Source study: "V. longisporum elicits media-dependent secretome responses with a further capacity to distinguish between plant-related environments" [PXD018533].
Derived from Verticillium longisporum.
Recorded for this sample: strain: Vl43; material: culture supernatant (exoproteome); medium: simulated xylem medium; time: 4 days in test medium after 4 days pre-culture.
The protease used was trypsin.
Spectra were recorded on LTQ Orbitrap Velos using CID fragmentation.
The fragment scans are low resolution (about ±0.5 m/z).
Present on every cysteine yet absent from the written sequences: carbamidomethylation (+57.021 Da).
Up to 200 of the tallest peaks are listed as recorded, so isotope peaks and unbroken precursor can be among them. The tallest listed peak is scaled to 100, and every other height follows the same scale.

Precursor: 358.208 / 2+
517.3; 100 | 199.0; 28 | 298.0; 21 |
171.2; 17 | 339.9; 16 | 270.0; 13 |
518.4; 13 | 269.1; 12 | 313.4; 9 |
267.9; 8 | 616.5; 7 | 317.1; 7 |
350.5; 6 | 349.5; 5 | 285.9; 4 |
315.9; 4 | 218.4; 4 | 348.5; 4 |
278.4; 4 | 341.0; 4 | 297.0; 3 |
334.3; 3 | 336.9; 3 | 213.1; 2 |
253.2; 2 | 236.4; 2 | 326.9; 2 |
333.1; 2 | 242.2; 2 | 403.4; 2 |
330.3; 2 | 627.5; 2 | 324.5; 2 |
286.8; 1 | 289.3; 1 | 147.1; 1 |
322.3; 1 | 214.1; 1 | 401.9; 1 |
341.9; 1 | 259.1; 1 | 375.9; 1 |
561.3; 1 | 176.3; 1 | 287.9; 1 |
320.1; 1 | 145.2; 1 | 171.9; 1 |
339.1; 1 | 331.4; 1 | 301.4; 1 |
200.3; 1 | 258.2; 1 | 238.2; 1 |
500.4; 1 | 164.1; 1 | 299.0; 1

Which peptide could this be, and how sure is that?
VVNANAK (very likely, 90%)

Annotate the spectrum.
171.2 = a(2)+; 199.0 = b(2)+; 218.4 = y(2)+; 313.4 = b(3)+; 349.5 = precursor-H2O++; 517.3 = y(5)+; 518.4 = y(5)+ iso1; 616.5 = y(6)+

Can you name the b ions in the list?
b2 and b3.

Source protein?
FAD-binding PCMH-type domain-containing protein (BN1723_017556, A0A0G4L740), residues 283 to 289; the same sequence is also encoded elsewhere (other genes: 1).

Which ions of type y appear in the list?
y2, y5 and y6.